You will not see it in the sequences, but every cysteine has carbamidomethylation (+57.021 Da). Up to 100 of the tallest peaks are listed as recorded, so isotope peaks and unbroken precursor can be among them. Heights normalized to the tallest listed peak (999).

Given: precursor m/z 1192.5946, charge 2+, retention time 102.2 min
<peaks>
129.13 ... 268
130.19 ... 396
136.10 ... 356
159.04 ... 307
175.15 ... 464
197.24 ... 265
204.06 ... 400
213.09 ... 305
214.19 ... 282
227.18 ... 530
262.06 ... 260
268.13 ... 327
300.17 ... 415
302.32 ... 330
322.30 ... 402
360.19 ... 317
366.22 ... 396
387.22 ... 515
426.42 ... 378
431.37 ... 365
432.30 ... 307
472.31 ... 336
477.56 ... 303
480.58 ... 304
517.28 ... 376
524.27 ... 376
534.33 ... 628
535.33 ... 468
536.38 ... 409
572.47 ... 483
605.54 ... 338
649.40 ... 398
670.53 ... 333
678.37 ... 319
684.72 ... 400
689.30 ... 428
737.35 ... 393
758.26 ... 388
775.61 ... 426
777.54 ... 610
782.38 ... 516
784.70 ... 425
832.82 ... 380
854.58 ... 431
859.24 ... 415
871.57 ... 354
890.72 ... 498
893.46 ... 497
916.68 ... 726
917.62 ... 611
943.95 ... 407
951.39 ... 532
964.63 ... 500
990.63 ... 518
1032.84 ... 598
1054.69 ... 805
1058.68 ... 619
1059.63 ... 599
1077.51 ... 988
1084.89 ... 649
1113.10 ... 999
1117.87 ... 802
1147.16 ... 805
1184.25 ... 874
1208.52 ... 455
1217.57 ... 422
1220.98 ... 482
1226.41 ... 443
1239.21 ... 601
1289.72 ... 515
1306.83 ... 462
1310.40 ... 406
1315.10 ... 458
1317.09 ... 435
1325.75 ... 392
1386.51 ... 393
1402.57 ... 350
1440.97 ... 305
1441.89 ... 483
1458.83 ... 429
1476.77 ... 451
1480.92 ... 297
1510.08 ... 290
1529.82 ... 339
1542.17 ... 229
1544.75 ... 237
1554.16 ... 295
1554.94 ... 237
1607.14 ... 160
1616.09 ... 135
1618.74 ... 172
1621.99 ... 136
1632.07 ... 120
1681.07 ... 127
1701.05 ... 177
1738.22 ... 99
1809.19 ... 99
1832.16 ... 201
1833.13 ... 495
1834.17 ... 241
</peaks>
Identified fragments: y1 175.15 | y2 322.30 | y5 649.40 | y6 777.54 | y7 890.72 | y11 1325.75 | y12 1440.97 | y13 1554.16 | y14 1701.05 | b17-NH3 1832.16 | a3 204.06 | imm(Y) 136.10
Suggested sequence: GSSPELLM(ox)LDQSGYLQIVDFR [0.99]
Elemental formula: C105H166N26O35S
Calculated monoisotopic mass: 2383.1730 Da
Explained intensity: 11%
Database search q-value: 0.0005
Order not shown by the fragments: G1-L7, Q11-Y14, I17-D19

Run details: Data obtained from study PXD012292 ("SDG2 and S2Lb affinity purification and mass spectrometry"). Species: Arabidopsis thaliana. Sample details: material: seedlings; time: 10 days old. The peptides come from proteins digested with trypsin. The instrument was Orbitrap Fusion. The fragment scans are low resolution (about ±0.5 m/z).